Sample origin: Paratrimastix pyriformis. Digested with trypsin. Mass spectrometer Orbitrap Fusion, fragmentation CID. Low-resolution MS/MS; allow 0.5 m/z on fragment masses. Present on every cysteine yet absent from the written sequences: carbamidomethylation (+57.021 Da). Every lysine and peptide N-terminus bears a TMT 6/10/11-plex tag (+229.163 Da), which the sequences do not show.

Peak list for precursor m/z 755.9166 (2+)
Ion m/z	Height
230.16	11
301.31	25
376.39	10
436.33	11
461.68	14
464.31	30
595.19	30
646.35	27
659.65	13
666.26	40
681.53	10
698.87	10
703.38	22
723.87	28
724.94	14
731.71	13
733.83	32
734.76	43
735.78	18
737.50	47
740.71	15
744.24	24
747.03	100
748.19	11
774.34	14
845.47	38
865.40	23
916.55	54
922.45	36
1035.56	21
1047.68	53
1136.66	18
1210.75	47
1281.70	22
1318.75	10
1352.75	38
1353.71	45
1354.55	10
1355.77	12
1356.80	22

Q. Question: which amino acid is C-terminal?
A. Arginine (R).

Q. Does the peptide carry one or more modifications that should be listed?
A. Nope.

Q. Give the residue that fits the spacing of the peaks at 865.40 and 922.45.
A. The match is glycine (G): gap 57.05, residue mass 57.02.

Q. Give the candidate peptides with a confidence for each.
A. AYMAAQGLTSLR [almost certain, 99%]

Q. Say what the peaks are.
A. 301.31: b1, 436.33: a2, 464.31: b2, 595.19: b3, 646.35: y6, 666.26: b4, 737.50: b5, 747.03: precursor-H2O^2, 774.34: y7, 845.47: y8, 865.40: b6, 916.55: y9, 922.45: b7, 1035.56: b8, 1047.68: y10, 1136.66: b9, 1210.75: y11, 1318.75: b11-H2O